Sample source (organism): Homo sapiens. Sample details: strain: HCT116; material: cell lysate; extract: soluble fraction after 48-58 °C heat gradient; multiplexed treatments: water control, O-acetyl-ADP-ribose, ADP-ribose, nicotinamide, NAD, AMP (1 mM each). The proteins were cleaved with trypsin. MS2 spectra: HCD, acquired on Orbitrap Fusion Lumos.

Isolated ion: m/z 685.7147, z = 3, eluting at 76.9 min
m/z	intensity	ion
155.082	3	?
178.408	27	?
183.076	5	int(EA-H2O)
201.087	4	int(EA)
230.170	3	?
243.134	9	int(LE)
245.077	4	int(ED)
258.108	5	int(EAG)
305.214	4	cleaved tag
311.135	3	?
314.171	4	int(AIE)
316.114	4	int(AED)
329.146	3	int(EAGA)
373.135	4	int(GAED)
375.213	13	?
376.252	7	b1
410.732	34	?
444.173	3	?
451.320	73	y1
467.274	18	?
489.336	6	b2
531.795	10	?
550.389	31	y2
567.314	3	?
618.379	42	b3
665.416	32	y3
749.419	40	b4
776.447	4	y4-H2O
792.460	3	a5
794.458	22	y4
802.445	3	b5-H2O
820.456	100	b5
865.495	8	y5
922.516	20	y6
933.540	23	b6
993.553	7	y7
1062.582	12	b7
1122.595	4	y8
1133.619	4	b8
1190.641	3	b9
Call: (tmtpro)-ALEMAIEAGAEDVK(tmtpro) - 99%
Molecular formula: C77[13C]14H153N17[15N]4O29S
Calculated mass: 2054.1215 Da
Error: +0.4 ppm
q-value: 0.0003
From protein: Translational activator of cytochrome c oxidase 1 (TACO1, Q9BSH4)
Residues: 206-219
Species: Homo sapiens
Neutral mass: 2054.122 Da